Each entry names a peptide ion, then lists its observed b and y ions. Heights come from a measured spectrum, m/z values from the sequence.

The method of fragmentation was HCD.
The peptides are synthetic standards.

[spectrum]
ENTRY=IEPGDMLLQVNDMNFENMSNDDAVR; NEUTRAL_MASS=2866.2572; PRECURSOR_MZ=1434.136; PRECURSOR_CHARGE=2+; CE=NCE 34
# ProductMz,Rel. Int.,Ion
175.119,10000,y1
345.224,4199,y3
460.251,4644,y4
756.360,7739,b7
776.353,4438,y7
869.444,3127,b8
907.394,2971,y8
1021.437,5410,y9
1150.479,2905,y10
1411.591,3667,y12
1542.631,3909,y13
1771.701,4680,y15
1870.769,2788,y16

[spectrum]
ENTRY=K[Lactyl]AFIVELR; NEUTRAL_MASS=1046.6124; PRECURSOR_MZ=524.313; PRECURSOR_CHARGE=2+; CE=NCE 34
# ProductMz,Rel. Int.,Ion
175.119,3704,y1
272.160,2932,b2
288.203,2415,y2
417.246,728,y3
419.229,3113,b3
516.314,3845,y4
629.398,2869,y5
776.466,10000,y6
847.504,4771,y7

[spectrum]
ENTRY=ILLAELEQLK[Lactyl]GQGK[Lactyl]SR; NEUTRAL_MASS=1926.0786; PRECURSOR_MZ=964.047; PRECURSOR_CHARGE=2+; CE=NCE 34
# ProductMz,Rel. Int.,Ion
175.119,5405,y1
227.175,6831,b2
262.151,1554,y2
340.259,2406,b3
411.297,759,b4
462.267,672,y3
519.289,3096,y4
540.339,1581,b5
647.347,1139,y5
704.369,10000,y6
904.485,6948,y7
910.524,562,b8
1017.569,4695,y8
1145.627,5381,y9
1274.670,6089,y10
1387.754,3796,y11
1516.797,2935,y12
1587.834,2483,y13
1700.918,1245,y14

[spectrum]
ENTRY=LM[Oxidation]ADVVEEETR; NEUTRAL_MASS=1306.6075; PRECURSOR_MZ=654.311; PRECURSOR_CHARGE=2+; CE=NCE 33
# ProductMz,Rel. Int.,Ion
175.119,2927,y1
261.127,1835,b2
276.167,1227,y2
332.164,652,b3
405.209,419,y3
447.191,1083,b4
534.252,1189,y4
663.294,2598,y5
762.363,4119,y6
861.431,2610,y7
976.458,3201,y8
1047.495,10000,y9

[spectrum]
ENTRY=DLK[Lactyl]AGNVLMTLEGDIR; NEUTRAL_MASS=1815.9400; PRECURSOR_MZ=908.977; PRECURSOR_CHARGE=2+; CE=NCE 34
# ProductMz,Rel. Int.,Ion
175.119,1936,y1
229.118,1040,b2
288.203,10000,y2
403.230,222,y3
429.234,6069,b3
460.251,1809,y4
500.271,748,b4
557.293,247,b5
558.292,102,b10++
589.294,1168,y5
671.336,203,b6
702.378,1104,y6
770.404,1080,b7
803.426,2729,y7
883.488,98,b8
934.466,3862,y8
1047.550,6143,y9
1146.619,1927,y10
1260.662,1198,y11
1317.683,5405,y12
1388.720,6064,y13
1588.836,310,y14